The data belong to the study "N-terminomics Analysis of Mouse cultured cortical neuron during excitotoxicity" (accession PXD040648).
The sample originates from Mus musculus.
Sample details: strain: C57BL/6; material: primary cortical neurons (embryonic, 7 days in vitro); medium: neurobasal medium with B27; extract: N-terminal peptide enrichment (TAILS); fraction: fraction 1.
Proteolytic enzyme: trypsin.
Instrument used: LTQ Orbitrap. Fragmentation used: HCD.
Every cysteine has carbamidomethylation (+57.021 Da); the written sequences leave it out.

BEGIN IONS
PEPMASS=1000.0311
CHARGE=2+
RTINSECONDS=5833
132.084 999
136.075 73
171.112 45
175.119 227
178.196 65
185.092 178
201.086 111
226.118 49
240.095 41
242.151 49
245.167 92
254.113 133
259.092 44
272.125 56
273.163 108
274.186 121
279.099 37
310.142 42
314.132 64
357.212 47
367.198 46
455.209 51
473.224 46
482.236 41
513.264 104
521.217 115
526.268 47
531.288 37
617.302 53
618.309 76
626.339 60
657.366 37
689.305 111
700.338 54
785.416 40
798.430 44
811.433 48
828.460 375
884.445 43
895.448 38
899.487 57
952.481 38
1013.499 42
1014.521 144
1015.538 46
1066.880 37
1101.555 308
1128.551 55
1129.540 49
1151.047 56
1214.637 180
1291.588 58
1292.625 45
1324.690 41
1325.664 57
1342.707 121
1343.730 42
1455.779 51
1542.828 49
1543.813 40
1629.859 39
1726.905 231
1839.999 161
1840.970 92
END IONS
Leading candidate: (me2)-MLPSSIQISGEPLSGAEVR 90%
PTMs: dimethylation on the N-terminus
Calculated mass: 1998.0456 Da
Precursor mass error: +1.0 ppm
Backbone bonds with an ion: 13 of 18
Source protein: Leucine-rich repeat-containing protein 73 (Lrrc73, B2RWC4)
Measured neutral mass: 1998.048 Da
Annotation: 132.08 -> a1 | 828.46 -> y8 | 1101.56 -> y11 | 1726.91 -> y17 | 175.12 -> y1 | 1214.64 -> y12 | 185.09 -> int PS | 1840.00 -> y18 | 1014.52 -> y10 | 254.11 -> int PSS-18 | 1342.71 -> y13 | 274.19 -> y2 | 201.09 -> int AE | 273.16 -> b2 | 513.26 -> int PSSIQ | 245.17 -> a2 | 1325.66 -> y13-17 | 272.13 -> int PSS | 1455.78 -> y14 | 242.15 -> int IQ | 1542.83 -> y15 | 811.43 -> y8-17 | 526.27 -> b5-18 | 1324.69 -> y13-18 | 785.42 -> b7 | 1629.86 -> y16 | 531.29 -> y5 | 657.37 -> b6